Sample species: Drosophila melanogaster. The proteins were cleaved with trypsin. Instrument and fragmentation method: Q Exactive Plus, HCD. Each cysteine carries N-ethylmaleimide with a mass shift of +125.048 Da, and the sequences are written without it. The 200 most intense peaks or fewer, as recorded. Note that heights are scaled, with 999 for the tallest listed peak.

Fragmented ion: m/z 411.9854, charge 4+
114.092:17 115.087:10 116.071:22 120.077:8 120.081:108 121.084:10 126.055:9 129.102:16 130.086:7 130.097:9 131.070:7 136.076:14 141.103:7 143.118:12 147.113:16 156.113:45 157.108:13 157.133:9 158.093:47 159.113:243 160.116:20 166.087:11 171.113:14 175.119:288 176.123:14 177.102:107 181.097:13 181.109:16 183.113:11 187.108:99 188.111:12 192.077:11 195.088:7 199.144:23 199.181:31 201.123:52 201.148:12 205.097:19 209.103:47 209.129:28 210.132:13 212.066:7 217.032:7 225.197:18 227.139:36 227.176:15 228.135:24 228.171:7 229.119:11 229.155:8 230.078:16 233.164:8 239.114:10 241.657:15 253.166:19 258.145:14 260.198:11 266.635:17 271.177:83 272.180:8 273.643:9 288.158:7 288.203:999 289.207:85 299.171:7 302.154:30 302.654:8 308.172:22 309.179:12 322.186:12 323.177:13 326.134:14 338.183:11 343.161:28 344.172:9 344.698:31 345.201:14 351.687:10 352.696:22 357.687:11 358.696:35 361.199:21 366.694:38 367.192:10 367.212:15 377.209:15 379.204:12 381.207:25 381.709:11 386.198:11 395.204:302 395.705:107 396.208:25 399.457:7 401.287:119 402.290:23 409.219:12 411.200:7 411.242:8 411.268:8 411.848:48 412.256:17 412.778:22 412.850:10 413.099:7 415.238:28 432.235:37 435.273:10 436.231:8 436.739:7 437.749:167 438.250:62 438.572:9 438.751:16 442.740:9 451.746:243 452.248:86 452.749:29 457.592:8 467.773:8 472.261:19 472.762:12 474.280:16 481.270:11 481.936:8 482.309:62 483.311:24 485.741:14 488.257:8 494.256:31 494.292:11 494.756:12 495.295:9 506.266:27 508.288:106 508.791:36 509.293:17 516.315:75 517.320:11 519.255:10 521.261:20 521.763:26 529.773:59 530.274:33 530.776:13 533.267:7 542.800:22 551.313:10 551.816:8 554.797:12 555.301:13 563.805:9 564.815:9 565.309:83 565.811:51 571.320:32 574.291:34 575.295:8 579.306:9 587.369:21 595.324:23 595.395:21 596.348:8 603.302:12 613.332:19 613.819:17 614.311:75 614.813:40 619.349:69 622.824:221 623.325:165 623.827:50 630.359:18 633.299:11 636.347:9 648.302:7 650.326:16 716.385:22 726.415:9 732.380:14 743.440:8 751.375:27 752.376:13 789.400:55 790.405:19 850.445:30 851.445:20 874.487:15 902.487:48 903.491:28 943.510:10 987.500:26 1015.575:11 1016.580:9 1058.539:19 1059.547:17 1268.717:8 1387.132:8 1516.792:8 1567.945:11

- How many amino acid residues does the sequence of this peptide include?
  15 residues in total.

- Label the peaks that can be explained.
  y1 175.12
y2 288.20
y3 401.29
y3^2 201.15
y4 516.32
y5 630.36
y6 743.44
b2 187.11
b3 258.15
b4 395.20
b6 595.32
b7 732.38
b7^2 366.69
b8 789.40
b9 902.49
b9^2 451.75
b10 1015.58
b10^2 508.29
b11^2 565.31
b11^3 377.21
b12^2 622.82
y1-H2O 157.11
y1-NH3 158.09
y2-NH3 271.18
y5-NH3 613.33
y6-NH3 726.42
b7-H2O^2 357.69
b8-H2O^2 386.20
b9-H2O^2 442.74
b12-H2O^2 613.82
b12-NH3^2 614.31
a2 159.11
a4 367.21
a9 874.49
internal VA-CO 143.12
internal VA 171.11
internal AH-CO 181.11
internal VT-H2O 183.11
internal HG 195.09
internal LL-CO 199.18
internal VT 201.12
internal AH 209.10
internal LL 227.18
internal LN 228.14
internal DI 229.12
internal ND 230.08
internal TH 239.11
internal VAH 308.17
internal HVT 338.18
internal LND 343.16
internal AHVT 409.22
a2+i 160.12
y1+i 176.12
b2+i 188.11
y2-NH3+i 272.18
y2+i 289.21
b7^2+i 367.19
b4+i 396.21
y3+i 402.29
b9^2+i 452.25
b9^2+2i 452.75
b10^2+i 508.79
b10^2+2i 509.29
y4+i 517.32
b11^2+i 565.81
b12-NH3^2+i 614.81
b12^2+i 623.33
b12^2+2i 623.83
b8+i 790.41
b9+i 903.49
b10+i 1016.58

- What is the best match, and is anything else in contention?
  * SVAHVTHGLLNDILR [99%]

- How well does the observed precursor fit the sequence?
  Compared with the calculated m/z (411.9850), the error amounts to +1.1 ppm.